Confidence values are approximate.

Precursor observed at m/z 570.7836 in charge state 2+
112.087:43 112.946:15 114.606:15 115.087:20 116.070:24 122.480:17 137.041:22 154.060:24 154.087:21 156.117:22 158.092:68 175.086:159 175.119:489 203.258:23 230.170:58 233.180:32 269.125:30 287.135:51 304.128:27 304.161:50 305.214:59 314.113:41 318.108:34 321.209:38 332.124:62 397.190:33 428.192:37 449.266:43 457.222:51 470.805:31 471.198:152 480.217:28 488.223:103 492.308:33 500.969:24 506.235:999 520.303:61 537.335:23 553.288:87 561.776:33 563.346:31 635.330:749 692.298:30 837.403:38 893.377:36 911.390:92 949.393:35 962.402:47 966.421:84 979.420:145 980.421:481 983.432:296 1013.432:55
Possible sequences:
* (tmtpro)-GSADW(ox)ER	90%
PTMs: a TMTpro tag on the N-terminus and oxidation on W5
Chemical formula: C42[13C]7H74N12[15N]2O17
Calculated monoisotopic mass: 1139.5532 Da
Precursor mass error: -0.5 ppm
Source protein: Titin (Ttn, A2ASS6)
Position in protein: 19932-19938
What each peak is:
y1 +R	175.119
y2 +E	304.161
y3 +W(ox)	506.235
y5 +AD	692.298
b2 +(tmtpro)-GS	449.266
b3 +A	520.303
b4 +D	635.330
b5 +W(ox)	837.403
y1-NH3	158.092
y2-NH3	287.135
y3-H2O	488.223
a3	492.308
precursor-H2O++	561.776
int(W(ox)E-CO)	304.128
int(W(ox)E-H2O)	314.113
int(DW(ox))	318.108
int(W(ox)E)	332.124
imm. R-NH3	112.087
intact tag	305.214

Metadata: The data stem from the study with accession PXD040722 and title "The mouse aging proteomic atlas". Material from Mus musculus was analysed. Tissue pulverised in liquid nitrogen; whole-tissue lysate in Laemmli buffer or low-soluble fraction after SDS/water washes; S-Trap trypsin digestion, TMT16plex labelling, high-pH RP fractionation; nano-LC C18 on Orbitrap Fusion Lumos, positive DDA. Digestion protease: trypsin. Instrument of acquisition: Orbitrap Fusion Lumos.